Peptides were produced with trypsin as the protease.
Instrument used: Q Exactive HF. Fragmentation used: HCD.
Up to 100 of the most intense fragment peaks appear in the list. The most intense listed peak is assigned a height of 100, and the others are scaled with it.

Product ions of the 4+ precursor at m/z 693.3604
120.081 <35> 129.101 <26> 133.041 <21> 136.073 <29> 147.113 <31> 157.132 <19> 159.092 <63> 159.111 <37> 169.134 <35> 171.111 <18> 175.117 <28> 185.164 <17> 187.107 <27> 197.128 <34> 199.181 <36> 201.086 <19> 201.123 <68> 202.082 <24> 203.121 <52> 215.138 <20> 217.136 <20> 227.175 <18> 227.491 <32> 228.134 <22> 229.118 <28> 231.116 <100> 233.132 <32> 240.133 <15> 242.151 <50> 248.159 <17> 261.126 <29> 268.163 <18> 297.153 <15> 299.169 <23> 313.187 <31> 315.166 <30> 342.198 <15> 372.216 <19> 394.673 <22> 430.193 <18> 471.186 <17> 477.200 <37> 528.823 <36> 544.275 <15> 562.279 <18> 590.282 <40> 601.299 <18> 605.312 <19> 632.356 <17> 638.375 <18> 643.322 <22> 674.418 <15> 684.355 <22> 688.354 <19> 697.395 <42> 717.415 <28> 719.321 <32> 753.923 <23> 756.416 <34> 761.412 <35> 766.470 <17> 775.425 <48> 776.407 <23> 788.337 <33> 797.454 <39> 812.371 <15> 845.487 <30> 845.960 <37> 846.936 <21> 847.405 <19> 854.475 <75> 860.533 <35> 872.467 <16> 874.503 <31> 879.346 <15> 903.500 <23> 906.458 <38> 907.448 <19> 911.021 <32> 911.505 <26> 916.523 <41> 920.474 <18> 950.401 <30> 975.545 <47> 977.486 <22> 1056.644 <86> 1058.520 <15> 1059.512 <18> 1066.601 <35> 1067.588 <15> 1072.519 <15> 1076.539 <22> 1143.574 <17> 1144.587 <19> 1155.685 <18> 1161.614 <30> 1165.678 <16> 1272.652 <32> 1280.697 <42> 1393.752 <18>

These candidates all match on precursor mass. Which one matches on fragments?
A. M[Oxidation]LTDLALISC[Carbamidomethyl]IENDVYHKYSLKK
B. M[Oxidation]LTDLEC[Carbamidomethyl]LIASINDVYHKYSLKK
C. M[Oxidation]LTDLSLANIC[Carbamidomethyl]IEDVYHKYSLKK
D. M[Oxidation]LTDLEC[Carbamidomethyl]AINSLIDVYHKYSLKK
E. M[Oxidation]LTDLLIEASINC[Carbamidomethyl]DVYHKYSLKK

M[Oxidation]LTDLEC[Carbamidomethyl]AINSLIDVYHKYSLKK (D). The matched b and y ions number 10 for A, 12 for B, 10 for C, 18 for D and 10 for E.

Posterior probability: 99%
Ions assigned:
147.113  y1
159.111  y4+++
638.375  y5
766.470  y6
1066.601  y8
1165.678  y9
1280.697  y10
697.395  y11++
753.923  y12++
797.454  y13++
854.475  y14++
911.021  y15++
261.126  b2
477.200  b4
590.282  b5
719.321  b6
879.346  b7
950.401  b8
129.101  y1-H2O
845.960  y14-NH3++
197.128  b2-CH4SO
1058.520  b18-NH3++
233.132  a2
297.153  int. INS-H2O
299.169  int. AIN
315.166  int. INS
133.041  imm. C(cam)
136.073  imm. Y